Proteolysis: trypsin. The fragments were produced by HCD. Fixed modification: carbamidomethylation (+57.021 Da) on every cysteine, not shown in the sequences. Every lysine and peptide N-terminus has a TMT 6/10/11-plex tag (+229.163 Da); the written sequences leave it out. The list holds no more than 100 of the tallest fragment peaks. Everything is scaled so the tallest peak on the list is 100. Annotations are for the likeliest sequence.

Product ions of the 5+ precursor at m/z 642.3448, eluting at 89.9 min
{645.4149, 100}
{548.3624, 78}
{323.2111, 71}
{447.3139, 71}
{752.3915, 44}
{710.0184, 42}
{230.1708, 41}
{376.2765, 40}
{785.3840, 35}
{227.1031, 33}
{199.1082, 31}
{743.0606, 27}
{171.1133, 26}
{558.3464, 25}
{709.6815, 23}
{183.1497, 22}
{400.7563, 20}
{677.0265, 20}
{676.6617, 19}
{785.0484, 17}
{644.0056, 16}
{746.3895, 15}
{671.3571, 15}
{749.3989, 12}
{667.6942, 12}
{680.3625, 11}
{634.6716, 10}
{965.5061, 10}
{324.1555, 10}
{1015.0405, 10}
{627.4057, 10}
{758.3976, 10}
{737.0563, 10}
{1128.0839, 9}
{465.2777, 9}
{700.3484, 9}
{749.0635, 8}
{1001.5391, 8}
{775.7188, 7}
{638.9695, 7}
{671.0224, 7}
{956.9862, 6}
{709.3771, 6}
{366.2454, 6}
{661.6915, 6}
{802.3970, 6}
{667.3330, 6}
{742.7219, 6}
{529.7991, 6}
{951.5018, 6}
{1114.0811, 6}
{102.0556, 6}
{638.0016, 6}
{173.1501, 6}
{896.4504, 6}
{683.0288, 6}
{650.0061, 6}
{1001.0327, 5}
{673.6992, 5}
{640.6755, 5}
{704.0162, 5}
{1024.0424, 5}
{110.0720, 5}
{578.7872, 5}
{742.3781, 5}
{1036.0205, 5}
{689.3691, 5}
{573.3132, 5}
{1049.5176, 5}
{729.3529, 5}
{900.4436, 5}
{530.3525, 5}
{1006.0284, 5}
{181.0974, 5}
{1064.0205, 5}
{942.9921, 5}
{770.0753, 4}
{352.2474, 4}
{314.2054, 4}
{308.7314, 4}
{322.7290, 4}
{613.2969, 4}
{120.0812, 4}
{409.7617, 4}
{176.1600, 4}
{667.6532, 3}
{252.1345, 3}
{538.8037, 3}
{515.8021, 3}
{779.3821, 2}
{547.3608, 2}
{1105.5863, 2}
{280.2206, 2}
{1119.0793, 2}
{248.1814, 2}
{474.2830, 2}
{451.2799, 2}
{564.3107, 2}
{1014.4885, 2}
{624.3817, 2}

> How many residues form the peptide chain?
The peptide is 23 residues long.

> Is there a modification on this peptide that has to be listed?
Yes. What should be reported: phosphorylation on S4.

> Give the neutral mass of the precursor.
Applying (m/z − 1.00728) × 5 yields 3206.688 Da.

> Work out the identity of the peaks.
y1 376.28
y2 447.31
y3 548.36
y4 645.41
y4(2+) 323.21
b2(2+) 322.73
b3(2+) 366.25
b6(2+) 578.79
b9(2+) 729.35
b13(3+) 638.97
b14(2+) 1014.49
b14(3+) 676.66
b15(2+) 1064.02
b15(3+) 709.68
b17(3+) 785.05
y3-18 530.35
y4-18 627.41
y4-18(2+) 314.21
b4-98(2+) 400.76
b5-98(2+) 465.28
b6-98(2+) 529.80
b7-98(2+) 573.31
b7-18(2+) 613.30
b9-98(2+) 680.36
b11-98(2+) 802.40
b14-98(2+) 965.51
b15-98(2+) 1015.04
b17-98(2+) 1128.08
internal GL 171.11
internal PT-18 181.10
internal PT 199.11
internal PE 227.10
internal PEP 324.16
imm(E) 102.06
tag ion 230.17
b15(3+) isotope 710.02
b17(3+) isotope 785.38

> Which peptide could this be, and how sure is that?
KGSS[Phospho]EESVDEDRGLVPEPLPTAK, 0.90 or KGS[Phospho]SEESVDEDRGLVPEPLPTAK, 0.10

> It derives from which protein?
Ankyrin-2 (Ank2, Q8C8R3), residues 1697 to 1719.